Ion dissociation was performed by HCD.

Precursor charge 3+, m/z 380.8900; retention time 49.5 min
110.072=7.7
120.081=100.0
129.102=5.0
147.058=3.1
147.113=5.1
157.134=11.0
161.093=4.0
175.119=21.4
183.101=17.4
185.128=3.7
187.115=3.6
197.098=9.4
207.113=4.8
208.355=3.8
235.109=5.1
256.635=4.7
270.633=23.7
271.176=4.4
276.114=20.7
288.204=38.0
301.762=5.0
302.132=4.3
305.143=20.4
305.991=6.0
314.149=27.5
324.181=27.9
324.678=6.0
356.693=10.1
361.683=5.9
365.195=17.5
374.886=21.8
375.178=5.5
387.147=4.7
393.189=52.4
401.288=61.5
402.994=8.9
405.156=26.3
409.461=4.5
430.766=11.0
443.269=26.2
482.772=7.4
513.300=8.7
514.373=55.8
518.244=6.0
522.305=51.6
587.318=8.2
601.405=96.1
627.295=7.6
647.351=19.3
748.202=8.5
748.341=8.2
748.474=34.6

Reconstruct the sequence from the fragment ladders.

The precursor has m/z 380.8900 and charge 3+, which gives a neutral mass of 1139.648 Da.

y fragments, read from the C-terminus, starting with one water and one proton (19.018):
y1 175.119: +156.101 = R
y2 288.204: +113.085 = L/I
y3 401.288: +113.084 = L/I
y4 514.373: +113.085 = L/I
y5 601.405: +87.032 = S
y6 748.474: +147.069 = F
The whole peptide (MH+) lies 392.18 above the last y ion, matching a gap of unknown composition

b ions read from the N-terminal end; the starting point is a proton (1.007):
b 393.189: +392.182 = a gap of unknown composition
b 627.295: +234.106 = maybe A + Y, or F + S, or H + P; order not shown

Partial sequence: [gap 392.182]FSLLLR. I and L are not distinguished.

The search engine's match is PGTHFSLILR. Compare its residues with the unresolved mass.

392.182: PGTH, 392.181 by calculation
Peptide mass: 1139.645 Da (calculated).

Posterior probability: 99%
Marked peaks:
| m/z | ion |
|---|---|
| 110.072 | imm H |
| 120.081 | imm F |
| 175.119 | y1 |
| 197.098 | b4²⁺ |
| 207.113 | internal FS-CO |
| 235.109 | internal FS |
| 270.633 | b5²⁺ |
| 271.176 | y2-NH3 |
| 288.204 | y2 |
| 305.143 | b6-H2O²⁺ |
| 314.149 | b6²⁺ |
| 361.683 | b7-H2O²⁺ |
| 365.195 | a4 |
| 374.886 | prec-H2O³⁺ |
| 375.178 | b4-H2O |
| 393.189 | b4 |
| 401.288 | y3 |
| 443.269 | y7²⁺ |
| 513.300 | y9-H2O²⁺ |
| 514.373 | y4 |
| 522.305 | y9²⁺ |
| 601.405 | y5 |
| 627.295 | b6 |
| 748.474 | y6 |